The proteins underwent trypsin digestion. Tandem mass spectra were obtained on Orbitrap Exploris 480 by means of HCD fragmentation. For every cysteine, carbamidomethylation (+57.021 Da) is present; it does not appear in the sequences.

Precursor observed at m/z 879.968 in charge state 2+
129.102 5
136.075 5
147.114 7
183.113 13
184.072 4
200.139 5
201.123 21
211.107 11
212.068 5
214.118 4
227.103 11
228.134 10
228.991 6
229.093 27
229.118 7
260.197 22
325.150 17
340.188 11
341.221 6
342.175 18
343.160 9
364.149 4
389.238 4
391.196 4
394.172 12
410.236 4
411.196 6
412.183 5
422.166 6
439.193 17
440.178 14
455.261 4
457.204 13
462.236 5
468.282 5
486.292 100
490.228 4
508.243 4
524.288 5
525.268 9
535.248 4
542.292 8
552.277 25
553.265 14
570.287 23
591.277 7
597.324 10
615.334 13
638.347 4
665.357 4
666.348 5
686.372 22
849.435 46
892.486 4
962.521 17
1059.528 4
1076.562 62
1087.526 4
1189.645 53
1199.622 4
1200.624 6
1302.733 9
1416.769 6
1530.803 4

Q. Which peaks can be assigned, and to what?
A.
147.11: y1 +K
260.20: y2 +L
389.24: y3 +E
486.29: y4 +P
615.33: y5 +E
686.37: y6 +A
849.44: y7 +Y
962.52: y8 +I
1076.56: y9 +N
1189.65: y10 +I
1302.73: y11 +L
1416.77: y12 +N
1530.80: y13 +N
229.12: b2 +EV
343.16: b3 +N
457.20: b4 +N
570.29: b5 +L
129.10: y1-H2O
468.28: y4-H2O
597.32: y5-H2O
1059.53: y9-NH3
211.11: b2-H2O
325.15: b3-H2O
439.19: b4-H2O
440.18: b4-NH3
552.28: b5-H2O
553.27: b5-NH3
665.36: b6-H2O
666.35: b6-NH3
892.49: b8-H2O
201.12: a2
542.29: a5
200.14: internal NL-CO
214.12: internal VN
227.10: internal EP
228.13: internal NL
229.09: internal NN
340.19: internal PEL
341.22: internal NLI
342.18: internal NNL
364.15: internal YAE
391.20: internal NIY
455.26: internal NNLI
462.24: internal NIYA
136.08: Imm-Y

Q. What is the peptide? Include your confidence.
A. EVNNLINIYAEPELK
Certainty: very high

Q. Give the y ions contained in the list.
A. y1, y2, y3, y4, y5, y6, y7, y8, y9, y10, y11, y12 and y13.

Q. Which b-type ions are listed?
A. b2, b3, b4 and b5.

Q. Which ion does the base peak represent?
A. The ion y4 accounts for m/z 486.292: the last 4 residues (PELK), charge 1+.

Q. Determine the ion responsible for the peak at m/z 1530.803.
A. m/z 1530.803: y13, the last 13 residues (NNLINIYAEPELK), charge 1+.